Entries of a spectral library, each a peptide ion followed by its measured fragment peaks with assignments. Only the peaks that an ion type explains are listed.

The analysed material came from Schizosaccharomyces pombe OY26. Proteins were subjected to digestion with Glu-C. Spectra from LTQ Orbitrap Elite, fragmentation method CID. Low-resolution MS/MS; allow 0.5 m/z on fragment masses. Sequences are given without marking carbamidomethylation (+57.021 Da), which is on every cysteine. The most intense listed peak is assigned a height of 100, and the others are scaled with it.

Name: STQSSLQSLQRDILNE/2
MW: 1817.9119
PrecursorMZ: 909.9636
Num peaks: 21
375.27 18 y3
604.39 8 b6
666.74 32 b12^2+
714.38 9 b7-H2O
722.90 19 b13^2+
759.45 25 y6
801.47 8 b8-H2O
836.65 43 b15^2+
869.51 21 y7-H2O
1000.53 18 y8
1042.50 9 b10-H2O
1087.61 35 y9
1215.68 17 y10
1216.67 24 b11
1328.80 9 y11
1331.75 16 b12
1444.77 100 b13
1485.89 8 y13-NH3
1502.83 11 y13
1557.92 67 b14
1558.94 27 b14 M+1
Certainty: 99%

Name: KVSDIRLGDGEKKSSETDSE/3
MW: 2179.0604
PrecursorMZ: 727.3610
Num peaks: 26
413.21 6 b4-NH3
430.23 13 b4
493.01 12 b9^2+
599.00 18 y11^2+
649.24 5 y6-H2O
649.94 28 b12^2+
678.50 30 b19^3+
741.32 5 y14^2+
757.45 11 b14^2+
851.41 8 b8-H2O
856.54 16 b16-H2O^2+
865.43 11 b16^2+ or y8-NH3
869.47 4 b8
876.28 100 y16^2+
882.34 6 y8
916.29 11 b17^2+
933.54 5 y17^2+
973.99 27 b18^2+
977.37 93 y18^2+
984.48 16 b9
985.63 6 b9 M+1
1010.55 5 y9
1026.93 72 y19^2+
1170.64 6 b11
1196.52 15 y11
1197.50 11 y11 M+1
Certainty: 99%